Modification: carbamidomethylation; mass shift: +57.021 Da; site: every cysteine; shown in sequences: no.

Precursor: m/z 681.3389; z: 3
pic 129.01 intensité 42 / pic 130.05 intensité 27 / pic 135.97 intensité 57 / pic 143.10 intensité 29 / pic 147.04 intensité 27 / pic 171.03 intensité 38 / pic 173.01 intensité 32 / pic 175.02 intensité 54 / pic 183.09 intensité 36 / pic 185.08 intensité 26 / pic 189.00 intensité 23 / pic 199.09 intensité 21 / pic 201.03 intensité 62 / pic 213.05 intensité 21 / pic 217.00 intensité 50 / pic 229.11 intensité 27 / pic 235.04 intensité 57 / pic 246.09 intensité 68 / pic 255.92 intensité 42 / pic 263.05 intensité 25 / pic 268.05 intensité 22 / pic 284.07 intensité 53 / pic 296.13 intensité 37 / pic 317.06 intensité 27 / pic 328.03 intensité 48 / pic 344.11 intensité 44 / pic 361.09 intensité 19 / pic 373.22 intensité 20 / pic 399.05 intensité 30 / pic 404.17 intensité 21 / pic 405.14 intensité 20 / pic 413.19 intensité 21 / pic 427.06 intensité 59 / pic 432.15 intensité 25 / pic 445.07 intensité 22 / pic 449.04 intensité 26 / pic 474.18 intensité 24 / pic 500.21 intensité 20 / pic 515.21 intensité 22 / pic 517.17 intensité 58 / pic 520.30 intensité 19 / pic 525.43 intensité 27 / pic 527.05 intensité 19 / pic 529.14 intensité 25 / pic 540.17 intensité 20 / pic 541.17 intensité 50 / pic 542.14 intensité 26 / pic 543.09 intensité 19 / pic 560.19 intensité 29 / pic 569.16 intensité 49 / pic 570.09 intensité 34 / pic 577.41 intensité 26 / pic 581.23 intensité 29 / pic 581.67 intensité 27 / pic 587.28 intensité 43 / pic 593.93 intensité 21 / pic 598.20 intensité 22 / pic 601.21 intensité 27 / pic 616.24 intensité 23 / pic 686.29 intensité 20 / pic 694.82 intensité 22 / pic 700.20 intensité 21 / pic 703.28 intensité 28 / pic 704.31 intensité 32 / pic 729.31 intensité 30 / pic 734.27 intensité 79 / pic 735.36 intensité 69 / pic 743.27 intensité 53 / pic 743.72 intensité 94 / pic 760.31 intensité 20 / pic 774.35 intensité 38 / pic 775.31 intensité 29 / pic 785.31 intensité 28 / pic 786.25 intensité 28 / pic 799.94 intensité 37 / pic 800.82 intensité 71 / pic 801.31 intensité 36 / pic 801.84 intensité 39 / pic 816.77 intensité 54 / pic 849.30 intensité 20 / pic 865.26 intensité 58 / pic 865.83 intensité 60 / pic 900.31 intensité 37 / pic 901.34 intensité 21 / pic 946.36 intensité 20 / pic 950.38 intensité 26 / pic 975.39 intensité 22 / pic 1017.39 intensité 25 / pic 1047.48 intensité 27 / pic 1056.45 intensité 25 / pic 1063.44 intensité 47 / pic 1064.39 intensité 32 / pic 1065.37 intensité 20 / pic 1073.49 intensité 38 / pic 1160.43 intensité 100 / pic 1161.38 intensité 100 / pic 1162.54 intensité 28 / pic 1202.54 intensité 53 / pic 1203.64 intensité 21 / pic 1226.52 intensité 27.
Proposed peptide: ISLPGGGYHPYDFSFSGLK - 99%
Matched intensity: 20%
From protein: tRNA N6-adenosine threonylcarbamoyltransferase (tsaD, Q115B3)
Order not shown by the fragments: I1-S2, G5-H9, S14-F15, G17-L18
Fragment assignments: y10 at 1160.43; b2 at 201.03; y16^2+ at 865.26; imm(Y) at 135.97; y15^2+ at 816.77; y9 at 1063.44; y1-H2O at 129.01; y8 at 900.31; y9 isotope at 1064.39; a2 at 173.01; y10^2+ at 581.23; y7 at 785.31; b13^2+ at 703.28; y1 at 147.04; y3 at 317.06; y4 at 404.17; y8 isotope at 901.34

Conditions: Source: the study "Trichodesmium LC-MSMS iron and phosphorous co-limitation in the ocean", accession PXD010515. Sample species: Trichodesmium erythraeum IMS101. The sample: strain: IMS101. The digesting enzyme was trypsin. The mass spectrometer used for acquisition was Orbitrap Fusion. The fragment scans are low resolution (about ±0.5 m/z).